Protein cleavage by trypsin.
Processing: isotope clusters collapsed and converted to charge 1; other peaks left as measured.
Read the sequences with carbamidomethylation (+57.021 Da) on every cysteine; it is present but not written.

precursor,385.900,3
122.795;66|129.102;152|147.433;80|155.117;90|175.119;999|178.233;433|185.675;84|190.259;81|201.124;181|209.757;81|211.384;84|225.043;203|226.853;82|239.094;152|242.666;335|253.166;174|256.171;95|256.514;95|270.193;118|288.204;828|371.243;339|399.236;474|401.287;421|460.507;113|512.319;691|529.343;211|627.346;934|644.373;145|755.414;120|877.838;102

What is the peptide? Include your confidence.
LRELDQLLR
Posterior probability: 0.95

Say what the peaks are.
y1 at 175.119; y2 at 288.204; y3 at 401.287; y4 at 529.343; y5 at 644.373; b2 at 270.193; b3 at 399.236; b4 at 512.319; b5 at 627.346; b6 at 755.414; b2-17 at 253.166; a3 at 371.243